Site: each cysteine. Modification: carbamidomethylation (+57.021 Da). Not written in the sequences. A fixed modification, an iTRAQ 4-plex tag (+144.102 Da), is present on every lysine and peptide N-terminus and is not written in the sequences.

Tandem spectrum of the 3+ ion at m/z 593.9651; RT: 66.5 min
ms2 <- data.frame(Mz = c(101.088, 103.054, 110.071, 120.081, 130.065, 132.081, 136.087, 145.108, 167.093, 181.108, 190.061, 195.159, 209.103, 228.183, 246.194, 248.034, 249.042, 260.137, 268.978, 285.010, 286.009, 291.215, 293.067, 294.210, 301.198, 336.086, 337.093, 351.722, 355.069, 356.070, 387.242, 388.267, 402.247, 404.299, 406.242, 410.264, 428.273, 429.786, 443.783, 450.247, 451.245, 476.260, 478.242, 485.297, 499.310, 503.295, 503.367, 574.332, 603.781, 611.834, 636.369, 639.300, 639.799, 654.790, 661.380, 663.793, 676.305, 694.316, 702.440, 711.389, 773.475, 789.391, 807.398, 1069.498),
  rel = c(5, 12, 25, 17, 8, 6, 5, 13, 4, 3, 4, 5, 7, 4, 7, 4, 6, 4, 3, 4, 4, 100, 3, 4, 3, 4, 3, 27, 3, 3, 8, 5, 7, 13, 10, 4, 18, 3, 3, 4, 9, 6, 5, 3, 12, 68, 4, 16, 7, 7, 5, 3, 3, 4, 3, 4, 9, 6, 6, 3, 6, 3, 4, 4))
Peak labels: 110.071 immonium H, 120.081 immonium F, 145.108 tag ion, 181.108 internal-HA-CO, 209.103 internal-HA, 260.137 b(1), 291.215 y(1), 406.242 y(2), 450.247 a(3), 478.242 b(3), 503.295 y(3), 574.332 y(4), 603.781 b(9)²⁺, 639.300 b(10)²⁺, 639.799 b(10)²⁺ isotope, 676.305 b(5)-H2O, 694.316 b(5), 711.389 y(5), 789.391 b(6)-H2O, 807.398 b(6), 1069.498 b(8)
Hits:
#1 DAFDTLFDHAPDK | very high, 99%
Modifications: only the fixed ones
Formula: C75[13C]6H118N18[15N]2O25
Monoisotopic mass: 1778.8719 Da
Precursor mass error: +0.9 ppm
Share of listed intensity explained: 55%
Bond coverage: 9 of 12
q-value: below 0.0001
Observed mass: 1778.873 Da
Residues whose order the peaks leave open: A2-F3, D4-T5, F7-D8

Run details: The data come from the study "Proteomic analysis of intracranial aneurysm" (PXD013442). Derived from Homo sapiens. Protease used: trypsin. Instrument used: LTQ Orbitrap. Fragmentation used: HCD.